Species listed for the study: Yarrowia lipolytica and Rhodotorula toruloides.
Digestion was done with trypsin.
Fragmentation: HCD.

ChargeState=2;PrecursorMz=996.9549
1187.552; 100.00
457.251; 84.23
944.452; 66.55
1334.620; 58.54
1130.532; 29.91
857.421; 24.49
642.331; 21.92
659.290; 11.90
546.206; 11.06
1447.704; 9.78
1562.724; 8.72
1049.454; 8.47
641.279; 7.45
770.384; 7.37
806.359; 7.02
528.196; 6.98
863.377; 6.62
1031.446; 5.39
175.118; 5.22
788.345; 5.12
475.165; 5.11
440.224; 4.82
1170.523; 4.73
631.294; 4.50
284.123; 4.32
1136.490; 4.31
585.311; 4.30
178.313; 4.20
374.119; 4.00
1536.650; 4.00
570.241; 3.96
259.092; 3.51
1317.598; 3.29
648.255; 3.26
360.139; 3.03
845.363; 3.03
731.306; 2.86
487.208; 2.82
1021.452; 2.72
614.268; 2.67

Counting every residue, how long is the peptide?
18 amino acid residues.

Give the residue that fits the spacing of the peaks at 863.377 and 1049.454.
The step is 186.077; tryptophan (W) has residue mass 186.079 and matches it.

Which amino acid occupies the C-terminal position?
Arginine, symbol R.

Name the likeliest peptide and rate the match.
ATEEDLFGWSSQGQPGQR - firm, 99%

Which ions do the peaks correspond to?
175.118 y1 | 259.092 internal-EE | 284.123 b3-H2O | 360.139 internal-TEE | 374.119 internal-EED | 440.224 y4-NH3 | 457.251 y4 | 475.165 internal-TEED | 528.196 b5-H2O | 546.206 b5 | 585.311 y5 | 631.294 a6 | 641.279 b6-H2O | 642.331 y6 | 659.290 b6 | 770.384 y7 | 788.345 b7-H2O | 806.359 b7 | 845.363 b8-H2O | 857.421 y8 | 863.377 b8 | 944.452 y9 | 1031.446 b9-H2O | 1049.454 b9 | 1130.532 y10 | 1136.490 b10 | 1170.523 y11-NH3 | 1187.552 y11 | 1317.598 y12-NH3 | 1334.620 y12 | 1447.704 y13 | 1536.650 b14 | 1562.724 y14

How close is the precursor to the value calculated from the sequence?
Error in ppm: -1.0 (calculated m/z 996.9559).

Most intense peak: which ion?
The ion y11 accounts for m/z 1187.552: the last 11 residues (GWSSQGQPGQR), charge 1+.

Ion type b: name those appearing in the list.
b5, b6, b7, b8, b9, b10 and b14.

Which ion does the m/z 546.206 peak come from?
m/z 546.206 is identified as b5, representing the first 5 residues (ATEED), charge 1+.